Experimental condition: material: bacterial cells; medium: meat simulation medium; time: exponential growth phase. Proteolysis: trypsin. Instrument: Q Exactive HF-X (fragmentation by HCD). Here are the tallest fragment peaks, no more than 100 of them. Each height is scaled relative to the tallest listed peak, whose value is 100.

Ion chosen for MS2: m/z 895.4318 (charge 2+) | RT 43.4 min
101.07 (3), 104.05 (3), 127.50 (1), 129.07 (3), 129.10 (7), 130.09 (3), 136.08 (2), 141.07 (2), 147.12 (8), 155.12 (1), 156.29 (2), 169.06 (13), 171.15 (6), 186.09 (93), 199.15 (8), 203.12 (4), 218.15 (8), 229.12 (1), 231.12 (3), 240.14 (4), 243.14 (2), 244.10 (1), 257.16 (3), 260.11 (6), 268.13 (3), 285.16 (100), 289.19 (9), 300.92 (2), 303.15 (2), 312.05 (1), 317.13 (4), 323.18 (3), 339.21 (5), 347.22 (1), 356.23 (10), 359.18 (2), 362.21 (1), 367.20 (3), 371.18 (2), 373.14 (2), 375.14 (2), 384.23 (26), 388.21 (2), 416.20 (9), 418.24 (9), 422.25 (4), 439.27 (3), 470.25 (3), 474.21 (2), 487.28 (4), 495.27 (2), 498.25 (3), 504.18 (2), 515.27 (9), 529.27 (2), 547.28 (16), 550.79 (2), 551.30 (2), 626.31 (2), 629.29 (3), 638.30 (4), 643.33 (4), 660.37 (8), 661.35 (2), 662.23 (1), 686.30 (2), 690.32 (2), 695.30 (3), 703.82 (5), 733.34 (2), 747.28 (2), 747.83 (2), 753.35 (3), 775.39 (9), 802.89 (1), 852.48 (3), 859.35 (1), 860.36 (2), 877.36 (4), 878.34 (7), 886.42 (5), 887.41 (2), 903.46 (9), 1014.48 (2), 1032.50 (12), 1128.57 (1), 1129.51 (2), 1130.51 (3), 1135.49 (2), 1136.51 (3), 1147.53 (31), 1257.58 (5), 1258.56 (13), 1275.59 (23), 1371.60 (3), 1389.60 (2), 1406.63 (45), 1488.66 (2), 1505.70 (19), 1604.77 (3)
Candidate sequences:
* GQVVMQDEQDIEEAAK (0.99)
Modified residues: none; Elemental formula: C73H120N20O30S; Theoretical neutral mass: 1788.8200 Da; Error: +16.2 ppm; Bonds covered: 14 of 15; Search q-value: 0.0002; Protein: N5-carboxyaminoimidazole ribonucleotide synthase (purK, A0A1D2K8D7); Position in protein: 157-172
Assigned peaks:
- 101.07: imm. Q
- 104.05: imm. M
- 129.10: y1-H2O
- 130.09: y1-NH3
- 147.12: y1
- 169.06: b2-NH3
- 171.15: internal VV-CO
- 186.09: b2
- 199.15: internal VV
- 203.12: internal VM-CO
- 218.15: y2
- 229.12: internal DI
- 231.12: internal VM
- 243.14: internal IE
- 244.10: internal QD
- 257.16: a3
- 260.11: internal MQ
- 268.13: b3-NH3
- 285.16: b3
- 289.19: y3
- 356.23: a4
- 359.18: internal VMQ
- 367.20: b4-NH3
- 373.14: internal QDE
- 375.14: internal MQD
- 384.23: b4
- 418.24: y4
- 474.21: internal VMQD
- 498.25: b5-NH3
- 504.18: internal MQDE
- 515.27: b5
- 529.27: y5-H2O
- 547.28: y5
- 626.31: b6-NH3
- 629.29: y11-H2O++
- 638.30: y11++
- 643.33: b6
- 660.37: y6
- 695.30: y12-NH3++
- 703.82: y12++
- 753.35: y13++
- 775.39: y7
- 802.89: y14++
- 886.42: prec-H2O++
- 887.41: b8
- 903.46: y8
- 1014.48: y9-H2O
- 1032.50: y9
- 1129.51: y10-H2O
- 1130.51: y10-NH3
- 1147.53: y10
- 1257.58: y11-H2O
- 1258.56: y11-NH3
- 1275.59: y11
- 1389.60: y12-NH3
- 1406.63: y12
- 1505.70: y13
- 1604.77: y14